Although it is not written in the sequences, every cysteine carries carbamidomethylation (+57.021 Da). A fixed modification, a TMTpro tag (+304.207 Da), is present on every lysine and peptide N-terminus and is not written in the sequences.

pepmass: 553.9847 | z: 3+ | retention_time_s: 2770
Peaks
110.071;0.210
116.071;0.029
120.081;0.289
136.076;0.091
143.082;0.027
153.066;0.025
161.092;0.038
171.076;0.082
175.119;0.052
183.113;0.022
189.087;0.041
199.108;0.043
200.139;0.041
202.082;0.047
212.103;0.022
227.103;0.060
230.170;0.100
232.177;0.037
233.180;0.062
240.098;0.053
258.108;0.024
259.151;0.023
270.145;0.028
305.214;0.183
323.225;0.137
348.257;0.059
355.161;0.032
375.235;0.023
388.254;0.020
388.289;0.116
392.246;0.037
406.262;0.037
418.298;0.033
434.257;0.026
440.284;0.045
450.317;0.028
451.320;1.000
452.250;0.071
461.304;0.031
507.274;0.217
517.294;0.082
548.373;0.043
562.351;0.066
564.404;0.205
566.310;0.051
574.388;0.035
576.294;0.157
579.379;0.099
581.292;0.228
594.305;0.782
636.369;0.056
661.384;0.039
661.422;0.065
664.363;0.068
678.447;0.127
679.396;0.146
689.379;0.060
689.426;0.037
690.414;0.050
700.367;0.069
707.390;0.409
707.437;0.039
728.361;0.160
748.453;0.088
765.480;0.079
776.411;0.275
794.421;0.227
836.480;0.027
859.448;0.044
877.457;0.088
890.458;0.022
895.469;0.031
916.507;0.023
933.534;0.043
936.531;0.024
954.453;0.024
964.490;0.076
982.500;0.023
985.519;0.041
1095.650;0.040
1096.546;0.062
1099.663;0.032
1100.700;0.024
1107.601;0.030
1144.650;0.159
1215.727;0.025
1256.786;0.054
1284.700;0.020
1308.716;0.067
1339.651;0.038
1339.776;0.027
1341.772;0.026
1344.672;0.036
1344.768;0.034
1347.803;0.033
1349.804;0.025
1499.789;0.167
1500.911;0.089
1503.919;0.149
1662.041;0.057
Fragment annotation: 161.092 [ST-28 internal], 171.076 [ST-18 internal], 189.087 [ST internal], 202.082 [SN internal], 305.214 [cleaved tag], 392.246 [b(1)], 451.320 [y(1)], 507.274 [b(2)], 564.404 [y(2)], 566.310 [a(3)], 576.294 [b(3)-18], 594.305 [b(3)], 661.422 [y(3)-17], 678.447 [y(3)], 679.396 [a(4)], 689.379 [b(4)-18], 707.390 [b(4)], 748.453 [y(4)-17], 765.480 [y(4)], 776.411 [b(5)-18], 794.421 [b(5)], 877.457 [b(6)-18], 895.469 [b(6)], 936.531 [y(6)-17], 964.490 [b(7)-18], 982.500 [b(7)], 1096.546 [b(8)]
Leading candidate: SDSISTSNIK - 99%
Modified residues: only the fixed ones | Calculated mass: 1658.9336 Da | Mass error: -0.8 ppm | Intensity explained: 52% | Bonds covered: 9 of 9 | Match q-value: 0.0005 | Stretches of unproven order: none

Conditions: This sample is of Rattus norvegicus origin. Recorded for this sample: material: hippocampus; time: aged (70 weeks old at start); tmt mix: ethanol gavage and water gavage rats; fraction: 1. The protease here was trypsin. Instrument: Q Exactive HF.